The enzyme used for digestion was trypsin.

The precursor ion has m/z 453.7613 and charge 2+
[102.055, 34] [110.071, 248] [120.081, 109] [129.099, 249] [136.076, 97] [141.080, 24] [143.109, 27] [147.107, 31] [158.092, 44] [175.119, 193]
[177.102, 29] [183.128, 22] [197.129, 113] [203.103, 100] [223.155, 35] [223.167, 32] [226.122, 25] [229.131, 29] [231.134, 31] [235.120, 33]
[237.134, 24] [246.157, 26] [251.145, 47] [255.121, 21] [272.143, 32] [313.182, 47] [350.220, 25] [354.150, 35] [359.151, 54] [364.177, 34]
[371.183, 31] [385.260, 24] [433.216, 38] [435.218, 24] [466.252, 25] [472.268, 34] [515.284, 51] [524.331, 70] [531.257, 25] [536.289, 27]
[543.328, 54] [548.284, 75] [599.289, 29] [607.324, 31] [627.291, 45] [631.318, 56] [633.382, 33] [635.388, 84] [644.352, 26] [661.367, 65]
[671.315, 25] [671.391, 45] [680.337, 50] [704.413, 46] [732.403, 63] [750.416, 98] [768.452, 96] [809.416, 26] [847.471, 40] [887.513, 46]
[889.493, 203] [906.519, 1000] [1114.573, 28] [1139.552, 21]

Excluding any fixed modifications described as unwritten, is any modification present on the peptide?
Nope.

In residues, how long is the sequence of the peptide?
The peptide has 7 residues.

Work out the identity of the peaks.
y1 175.119; y2 246.157; y5 635.388; y6 750.416; b4 548.284; b5 661.367; b6 732.403; y1-NH3 158.092; y2-NH3 229.131; b4-NH3 531.257; a6 704.413; prec 906.519; imm Y 136.076

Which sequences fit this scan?
RDYIIAR
Estimated probability: 0.98

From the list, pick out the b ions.
b4, b5 and b6.

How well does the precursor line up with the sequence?
The calculated m/z comes out at 453.7614, for an error of -0.3 ppm.

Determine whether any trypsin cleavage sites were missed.
The missed-cleavage count is 1, with no cut after R1.